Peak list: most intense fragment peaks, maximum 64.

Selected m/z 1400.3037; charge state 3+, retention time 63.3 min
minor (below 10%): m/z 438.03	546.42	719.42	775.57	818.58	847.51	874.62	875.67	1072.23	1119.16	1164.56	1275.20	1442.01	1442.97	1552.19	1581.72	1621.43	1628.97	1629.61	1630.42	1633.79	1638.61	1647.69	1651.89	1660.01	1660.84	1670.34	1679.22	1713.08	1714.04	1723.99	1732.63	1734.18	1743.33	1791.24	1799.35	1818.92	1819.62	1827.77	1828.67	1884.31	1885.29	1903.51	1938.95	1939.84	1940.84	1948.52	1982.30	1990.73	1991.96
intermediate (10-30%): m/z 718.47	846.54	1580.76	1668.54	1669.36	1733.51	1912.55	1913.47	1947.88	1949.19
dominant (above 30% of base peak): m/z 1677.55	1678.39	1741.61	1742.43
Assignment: (+304.21)-AGLGDGAPPGGYGNYGYANSGYNAC(+57.02)EEENDRLTESLR
Estimated confidence: strong
Precursor mass error: +0.4 ppm
Backbone bonds with an ion: 10 of 36
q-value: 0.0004
Source protein: BET1 homolog (Bet1, Q62896)
Position in protein: 4-40
Fragment annotation: 874.62 [y7], 438.03 [y7^2], 1072.23 [y18^2], 1164.56 [y20^2], 1442.01 [y25^2], 1628.97 [y29^2], 1677.55 [y30^2], 1713.08 [y31^2], 1912.55 [y36^2], 546.42 [b3], 775.57 [b6], 846.54 [b7], 1651.89 [b15], 1668.54 [y30-H2O^2], 818.58 [a7], 718.47 [y6 or b5], 1741.61 [y32^2 or b31^2], 847.51 [b7 iso1], 875.67 [y7 iso1]

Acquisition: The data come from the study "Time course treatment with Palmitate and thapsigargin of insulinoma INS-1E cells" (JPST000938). Source species: Rattus rattus. Sample conditions: material: INS-1E insulinoma cells; strain: INS-1E. Proteins were subjected to digestion with trypsin. The fragmentation method was CID, and the measurements were made on LTQ Orbitrap Velos. Fragment m/z values are accurate only to about 0.5.